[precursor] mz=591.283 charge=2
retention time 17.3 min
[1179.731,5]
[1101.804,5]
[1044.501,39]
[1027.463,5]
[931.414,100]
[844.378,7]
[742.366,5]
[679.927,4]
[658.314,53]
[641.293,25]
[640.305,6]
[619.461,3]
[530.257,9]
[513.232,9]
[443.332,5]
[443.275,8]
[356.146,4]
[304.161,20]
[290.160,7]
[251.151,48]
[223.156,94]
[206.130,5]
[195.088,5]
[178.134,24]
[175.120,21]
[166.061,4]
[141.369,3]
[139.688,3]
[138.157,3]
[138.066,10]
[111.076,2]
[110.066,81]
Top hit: HLSADQPEER (almost certain, 99%)
Modifications: none | Elemental formula: C48H76N16O19 | Calculated monoisotopic mass: 1180.5473 Da | Backbone bonds with an ion: 7 of 9 | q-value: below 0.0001 | Source protein: Methyl-accepting transducer domain-containing protein (FUT82_00380, A0AAE6IWQ1) | Observed mass: 1180.551 Da
Interpreted peaks:
y(1) 175.12
a(2) 223.16
b(2) 251.15
y(2) 304.16
internal-PEE 356.15
y(4)-17 513.23
y(4) 530.26
y(5)-18 640.31
y(5)-17 641.29
y(5) 658.31
y(7) 844.38
y(8) 931.41
y(9)-17 1027.46
y(9) 1044.50

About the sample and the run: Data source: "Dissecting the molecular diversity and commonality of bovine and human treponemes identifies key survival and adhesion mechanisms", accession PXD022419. The sample: material: cell pellet. Peptides were produced with trypsin as the protease. Instrument | Q Exactive.